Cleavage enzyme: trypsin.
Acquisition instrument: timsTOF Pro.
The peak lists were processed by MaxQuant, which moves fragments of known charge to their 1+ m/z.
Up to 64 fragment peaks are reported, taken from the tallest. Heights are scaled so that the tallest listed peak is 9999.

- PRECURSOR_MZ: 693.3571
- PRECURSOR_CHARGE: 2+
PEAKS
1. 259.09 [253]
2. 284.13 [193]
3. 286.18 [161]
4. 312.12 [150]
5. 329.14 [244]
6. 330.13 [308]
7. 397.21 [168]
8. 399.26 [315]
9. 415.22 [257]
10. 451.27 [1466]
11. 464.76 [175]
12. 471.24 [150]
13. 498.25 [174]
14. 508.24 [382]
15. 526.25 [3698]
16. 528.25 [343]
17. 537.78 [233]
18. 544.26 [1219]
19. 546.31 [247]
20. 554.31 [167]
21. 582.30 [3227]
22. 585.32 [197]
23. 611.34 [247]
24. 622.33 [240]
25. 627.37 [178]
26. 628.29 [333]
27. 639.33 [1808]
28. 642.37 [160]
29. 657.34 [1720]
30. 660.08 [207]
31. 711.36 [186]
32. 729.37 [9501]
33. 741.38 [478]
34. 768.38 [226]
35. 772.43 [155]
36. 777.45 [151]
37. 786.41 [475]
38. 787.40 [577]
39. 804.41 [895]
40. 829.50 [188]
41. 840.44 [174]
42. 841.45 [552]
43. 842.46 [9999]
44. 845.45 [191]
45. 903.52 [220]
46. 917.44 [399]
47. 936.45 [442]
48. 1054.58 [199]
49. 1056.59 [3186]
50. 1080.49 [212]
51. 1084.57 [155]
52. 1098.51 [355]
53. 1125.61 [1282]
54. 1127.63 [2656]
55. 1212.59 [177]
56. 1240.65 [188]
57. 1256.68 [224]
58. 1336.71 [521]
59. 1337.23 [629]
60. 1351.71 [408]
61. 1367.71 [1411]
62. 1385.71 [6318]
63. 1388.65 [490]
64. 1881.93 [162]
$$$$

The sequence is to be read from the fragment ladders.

The precursor at m/z 693.3571, charge 2+, has a neutral mass of 1384.700 Da.

Here is the y series, read from the C-terminus and starting from water plus a proton (19.018):
y? 451.27: +432.25 = an open gap
y? 582.30: +131.03 = M
y? 729.37: +147.07 = F
y? 842.46: +113.09 = L/I
y? 1056.59: +214.13 = a gap that may be L/I + T (this step gives no order)
y? 1127.63: +71.04 = A
How far from the last y ion to MH+? 258.08 = possibly E + E

b series read N-terminus first; origin at a proton (1.007):
b2 259.09: +258.08 = possibly E + E
b3 330.13: +71.04 = A
b? 544.26: +214.13 = a gap that may be L/I + T (this step gives no order)
b? 657.34: +113.08 = L/I
b? 804.41: +147.07 = F
b? 1098.51: +294.10 = a gap that may be F + M(+15.99), or M + Y (this step gives no order)
From the last b ion to the whole peptide (MH+ - H2O): 269.19 = a gap that may be L/I + R (this step gives no order)

b 1098.51 plus y 451.27 differs from the neutral mass plus two protons by 163.07 = Y

Reading, N- to C-terminus: [gap 258.08]A[gap 214.13]LFMY[gap 269.19] (unresolved stretches are given as masses). L stands for leucine or isoleucine, which have the same mass.

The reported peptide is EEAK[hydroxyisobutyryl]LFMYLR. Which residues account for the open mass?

258.08: EE, 258.085 by calculation
214.13: K[hydroxyisobutyryl], 214.132 by calculation
269.19: LR, 269.185 by calculation
Its calculated mass is 1384.706 Da, and the precursor gives 1384.700.

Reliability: 90%
Ion assignments: 451.27 = y3, 582.30 = y4, 729.37 = y5, 842.46 = y6, 1056.59 = y7, 1127.63 = y8, 259.09 = b2, 330.13 = b3, 544.26 = b4, 657.34 = b5, 804.41 = b6, 1098.51 = b8, 312.12 = b3-H2O, 526.25 = b4-H2O, 639.33 = b5-H2O, 786.41 = b6-H2O, 917.44 = b7-H2O, 1080.49 = b8-H2O, 1385.71 = precursor, 399.26 = int. AK[hydroxyisobutyryl]L